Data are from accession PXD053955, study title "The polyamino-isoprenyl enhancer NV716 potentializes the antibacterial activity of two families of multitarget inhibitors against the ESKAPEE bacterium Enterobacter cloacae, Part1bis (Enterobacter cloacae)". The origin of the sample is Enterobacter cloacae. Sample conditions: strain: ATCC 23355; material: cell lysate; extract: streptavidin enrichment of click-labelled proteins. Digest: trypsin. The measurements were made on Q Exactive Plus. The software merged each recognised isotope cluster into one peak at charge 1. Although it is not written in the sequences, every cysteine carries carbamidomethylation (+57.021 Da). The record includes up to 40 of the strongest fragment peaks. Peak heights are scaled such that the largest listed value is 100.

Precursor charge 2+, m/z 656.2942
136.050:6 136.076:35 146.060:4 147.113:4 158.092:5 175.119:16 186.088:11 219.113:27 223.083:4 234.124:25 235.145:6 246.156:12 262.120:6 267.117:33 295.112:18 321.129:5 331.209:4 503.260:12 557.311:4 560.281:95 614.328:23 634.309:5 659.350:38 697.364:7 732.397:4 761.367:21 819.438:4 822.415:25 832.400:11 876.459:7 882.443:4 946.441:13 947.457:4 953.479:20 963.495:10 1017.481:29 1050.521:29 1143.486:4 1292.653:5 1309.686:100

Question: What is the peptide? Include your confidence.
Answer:
#1 YMANAM[Oxidation]GPEGVR: very strong, 99%

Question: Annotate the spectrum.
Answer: y1 175.119, y3 331.209, y5 557.311, y6 614.328, y7 761.367, y8 832.400, y9 946.441, y10 1017.481, b2 295.112, y1-NH3 158.092, y7-CH4SO 697.364, y9-CH4SO 882.443, y10-CH4SO 953.479, a2 267.117, imm(Y) 136.076

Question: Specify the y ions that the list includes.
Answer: y1, y3, y5, y6, y7, y8, y9 and y10.